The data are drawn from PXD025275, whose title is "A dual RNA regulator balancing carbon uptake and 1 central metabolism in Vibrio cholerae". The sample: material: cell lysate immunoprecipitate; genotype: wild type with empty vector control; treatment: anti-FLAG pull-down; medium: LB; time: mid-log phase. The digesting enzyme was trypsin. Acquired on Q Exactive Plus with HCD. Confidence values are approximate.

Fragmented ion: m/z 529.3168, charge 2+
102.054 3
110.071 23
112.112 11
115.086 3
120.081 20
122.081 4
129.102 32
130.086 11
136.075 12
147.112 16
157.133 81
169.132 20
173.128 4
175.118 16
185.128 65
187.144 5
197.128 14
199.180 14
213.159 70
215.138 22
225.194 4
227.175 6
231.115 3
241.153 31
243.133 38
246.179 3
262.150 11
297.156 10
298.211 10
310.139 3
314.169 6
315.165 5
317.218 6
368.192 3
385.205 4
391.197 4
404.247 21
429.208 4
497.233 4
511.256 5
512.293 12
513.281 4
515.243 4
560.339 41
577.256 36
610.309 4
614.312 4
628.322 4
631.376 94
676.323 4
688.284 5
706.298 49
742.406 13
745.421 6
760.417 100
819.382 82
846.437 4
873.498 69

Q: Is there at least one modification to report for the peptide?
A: Negative.

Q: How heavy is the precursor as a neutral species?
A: 1056.619 Da, which is the difference m/z − 1.00728 multiplied by 2.

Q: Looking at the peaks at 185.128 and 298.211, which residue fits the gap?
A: Delta = 113.083; match: leucine or isoleucine (L/I) (residue mass 113.084).

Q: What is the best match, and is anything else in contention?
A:
- ALIEAGVSAVK | 0.99

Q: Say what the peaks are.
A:
102.054 → imm(E)
129.102 → y1-H2O
130.086 → y1-NH3
147.112 → y1
157.133 → a2
185.128 → b2
199.180 → int. LI-CO
215.138 → int. IE-CO
227.175 → int. LI
243.133 → int. IE
246.179 → y2
298.211 → b3
314.169 → int. IEA
315.165 → int. AGVS
317.218 → y3
404.247 → y4
560.339 → y6
631.376 → y7
742.406 → y8-H2O
760.417 → y8
873.498 → y9

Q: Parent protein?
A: Inosine-5'-monophosphate dehydrogenase (guaB, Q9KTW3), residues 288 to 298.

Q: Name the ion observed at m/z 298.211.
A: The ion b3 accounts for m/z 298.211: the first 3 residues (ALI), charge 1+.

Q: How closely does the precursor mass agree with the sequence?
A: The computed m/z is 529.3162; the error is therefore +1.1 ppm.

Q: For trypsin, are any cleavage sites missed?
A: Missed cleavages: none.